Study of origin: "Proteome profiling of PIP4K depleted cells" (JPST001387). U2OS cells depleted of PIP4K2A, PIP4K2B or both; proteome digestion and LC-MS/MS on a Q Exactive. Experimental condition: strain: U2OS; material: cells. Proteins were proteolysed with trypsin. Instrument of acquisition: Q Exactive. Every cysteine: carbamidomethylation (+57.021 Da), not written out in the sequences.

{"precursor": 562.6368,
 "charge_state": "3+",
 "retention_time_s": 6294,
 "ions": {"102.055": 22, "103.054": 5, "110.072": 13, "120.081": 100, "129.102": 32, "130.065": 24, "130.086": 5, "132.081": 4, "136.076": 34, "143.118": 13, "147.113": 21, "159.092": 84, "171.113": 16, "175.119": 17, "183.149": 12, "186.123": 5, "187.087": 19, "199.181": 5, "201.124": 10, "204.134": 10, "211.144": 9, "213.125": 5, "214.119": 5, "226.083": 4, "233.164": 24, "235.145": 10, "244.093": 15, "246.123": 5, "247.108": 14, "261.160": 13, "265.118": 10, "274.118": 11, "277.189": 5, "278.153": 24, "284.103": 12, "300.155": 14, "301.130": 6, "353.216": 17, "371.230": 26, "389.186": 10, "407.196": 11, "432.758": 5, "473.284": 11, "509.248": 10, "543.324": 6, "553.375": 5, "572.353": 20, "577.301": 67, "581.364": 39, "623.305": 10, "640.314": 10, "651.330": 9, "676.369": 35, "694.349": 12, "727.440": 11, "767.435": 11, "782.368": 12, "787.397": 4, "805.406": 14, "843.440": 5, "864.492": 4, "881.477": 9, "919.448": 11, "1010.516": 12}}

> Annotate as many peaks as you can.
147.113 [y1], 278.153 [y2], 407.196 [y3], 577.301 [y5], 676.369 [y6], 805.406 [y7], 919.448 [y8], 371.230 [b3], 581.364 [b5], 767.435 [b6], 881.477 [b7], 1010.516 [b8], 129.102 [y1-H2O], 130.086 [y1-NH3], 389.186 [y3-H2O], 787.397 [y7-H2O], 353.216 [b3-H2O], 300.155 [int(GLE)], 102.055 [E immonium], 159.092 [W immonium]

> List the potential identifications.
KLEPIWNEVGLEMK
Confidence: 0.99

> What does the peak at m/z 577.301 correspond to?
At m/z 577.301 the ion is y5, which denotes the last 5 residues (GLEMK), charge 1+.

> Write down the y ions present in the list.
y1, y2, y3, y5, y6, y7 and y8.

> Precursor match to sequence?
The calculated m/z equals 562.6359; accordingly, the error equals +1.6 ppm.

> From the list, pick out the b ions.
b3, b5, b6, b7 and b8.